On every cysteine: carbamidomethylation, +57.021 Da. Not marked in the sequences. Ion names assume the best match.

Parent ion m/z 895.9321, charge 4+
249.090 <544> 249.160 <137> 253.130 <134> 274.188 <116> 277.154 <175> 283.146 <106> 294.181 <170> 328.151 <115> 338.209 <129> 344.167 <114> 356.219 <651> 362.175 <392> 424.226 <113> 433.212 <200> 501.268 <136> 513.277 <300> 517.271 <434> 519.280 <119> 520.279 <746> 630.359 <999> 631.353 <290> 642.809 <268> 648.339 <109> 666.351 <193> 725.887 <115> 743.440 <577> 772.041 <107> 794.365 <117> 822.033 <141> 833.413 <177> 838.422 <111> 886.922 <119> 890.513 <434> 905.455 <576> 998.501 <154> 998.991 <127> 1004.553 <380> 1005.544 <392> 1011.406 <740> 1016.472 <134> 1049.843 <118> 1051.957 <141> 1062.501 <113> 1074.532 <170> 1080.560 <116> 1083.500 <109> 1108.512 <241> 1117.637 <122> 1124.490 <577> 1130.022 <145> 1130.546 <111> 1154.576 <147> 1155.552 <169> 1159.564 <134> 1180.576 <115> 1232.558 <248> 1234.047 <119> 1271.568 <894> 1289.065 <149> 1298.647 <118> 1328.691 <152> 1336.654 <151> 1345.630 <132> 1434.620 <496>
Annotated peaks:
  274.188 y2 +VR
  517.271 y4 +NE
  630.359 y5 +L
  743.440 y6 +I
  890.513 y7 +F
  1004.553 y8 +N
  1117.637 y9 +I
  1049.843 y28+++
  249.090 b2 +M[+15.9949]T
  362.175 b3 +I
  433.212 b4 +A
  1345.630 b25++
  344.167 b3-H2O
Best hit: M[+15.9949]TIAGTTDTPTDVTHHPIPSEEDINFILNEVR isolated at M+1 [50%]; else another sequence or form [50%]
Observed mass: 3579.699 Da (M+1 peak)

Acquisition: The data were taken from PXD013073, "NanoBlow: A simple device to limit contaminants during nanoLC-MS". Species sampled: Mus musculus. The sample: material: brain tryptic digest; dose: 100 ng peptide injected. Proteins were proteolysed with trypsin. Fragmentation by HCD; spectra measured on Q Exactive.